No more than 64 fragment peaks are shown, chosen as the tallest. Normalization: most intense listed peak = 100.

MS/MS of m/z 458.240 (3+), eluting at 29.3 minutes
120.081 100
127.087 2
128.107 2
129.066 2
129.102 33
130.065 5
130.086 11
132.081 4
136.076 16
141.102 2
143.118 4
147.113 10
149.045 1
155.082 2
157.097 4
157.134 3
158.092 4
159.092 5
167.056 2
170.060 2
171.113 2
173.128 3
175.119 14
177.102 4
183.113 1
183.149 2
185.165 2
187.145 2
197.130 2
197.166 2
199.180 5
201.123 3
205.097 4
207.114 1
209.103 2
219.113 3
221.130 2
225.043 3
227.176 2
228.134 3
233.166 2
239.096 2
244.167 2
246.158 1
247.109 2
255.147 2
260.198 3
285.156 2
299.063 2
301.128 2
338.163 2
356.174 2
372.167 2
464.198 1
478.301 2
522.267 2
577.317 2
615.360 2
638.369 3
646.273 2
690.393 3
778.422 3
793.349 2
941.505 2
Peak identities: 120.081 (imm. F), 129.102 (y_1-H2O), 130.086 (y_1-NH3), 136.076 (imm. Y), 147.113 (y_1), 157.097 (internal GV), 177.102 (a_2), 205.097 (b_2), 209.103 (internal HA), 219.113 (internal AF), 228.134 (internal VQ), 260.198 (y_2), 285.156 (internal GVQ), 301.128 (internal YH), 356.174 (internal HAF), 372.167 (internal YHA), 478.301 (y_4), 615.360 (y_5), 778.422 (y_6)
Best candidate: FGVQYYHAFLK
Certainty: 99%
Mods: none
Bond coverage: 6 of 10
Observed mass: 1371.698 Da
Order not fixed by the main ion series: F1-G2, V3-Y5, A8-F9

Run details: Conditions of this sample: organism: polyphosphate accumulating organism enrichment (Ca. Accumulibacter, Dechloromonas); material: extracellular polymeric substances of enrichment biomass; treatment: 13C-acetate labelling; medium: mineral medium with acetate and yeast extract; setting: anaerobic-aerobic sequencing batch reactor, end of aerobic phase; extract: alkaline EPS extraction (0.1 M NaOH, 80 °C). The proteins underwent trypsin digestion. MS instrument: Q Exactive | fragmentation: HCD.